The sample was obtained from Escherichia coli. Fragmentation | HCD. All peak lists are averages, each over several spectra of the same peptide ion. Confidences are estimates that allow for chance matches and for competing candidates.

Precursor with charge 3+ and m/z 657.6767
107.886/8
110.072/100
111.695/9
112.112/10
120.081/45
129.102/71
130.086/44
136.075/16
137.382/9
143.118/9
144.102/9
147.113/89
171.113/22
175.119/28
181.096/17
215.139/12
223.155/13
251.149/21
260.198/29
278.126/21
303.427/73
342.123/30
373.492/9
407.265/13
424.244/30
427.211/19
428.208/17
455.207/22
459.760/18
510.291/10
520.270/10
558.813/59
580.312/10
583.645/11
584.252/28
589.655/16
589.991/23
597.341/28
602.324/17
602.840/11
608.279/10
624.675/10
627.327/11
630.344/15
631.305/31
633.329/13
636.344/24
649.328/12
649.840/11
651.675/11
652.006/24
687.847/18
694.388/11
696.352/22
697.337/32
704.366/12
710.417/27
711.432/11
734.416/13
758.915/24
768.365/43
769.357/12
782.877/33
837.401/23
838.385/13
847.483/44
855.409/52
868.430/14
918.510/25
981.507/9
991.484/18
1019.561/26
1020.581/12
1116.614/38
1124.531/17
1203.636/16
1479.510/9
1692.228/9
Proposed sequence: M[+15.9949]GHIELASPTAHIW[+3.9949]FLK (fairly confident)
Protein match: DNA-directed RNA polymerase subunit beta' (rpoC, P0A8T7)
Position in protein: 102-118
Stretches of unproven order: M1-G2
Fragment assignments: 147.11 y1, 260.20 y2, 407.27 y3, 597.34 y4, 710.42 y5, 847.48 y6, 424.24 y6++, 918.51 y7, 459.76 y7++, 1019.56 y8, 510.29 y8++, 1116.61 y9, 558.81 y9++, 1203.64 y10, 602.32 y10++, 694.39 y12++, 758.92 y13++, 589.66 y15+++, 342.12 b3, 455.21 b4, 584.25 b5, 697.34 b6, 768.37 b7, 855.41 b8, 428.21 b8++, 1124.53 b11, 631.31 b12++, 687.85 b13++, 782.88 b14++, 129.10 y1-H2O, 130.09 y1-NH3, 580.31 y4-NH3, 278.13 b3-CH4SO, 633.33 b6-CH4SO, 704.37 b7-CH4SO, 837.40 b8-H2O, 427.21 a4, 636.34 precursor-CH4SO+++, 651.68 precursor-H2O+++, 652.01 precursor-NH3+++, 223.16 int HI-CO, 251.15 int HI, 110.07 immonium H, 120.08 immonium F, 589.99 y15+++ isotope, 711.43 y5 isotope, 769.36 b7 isotope, 1020.58 y8 isotope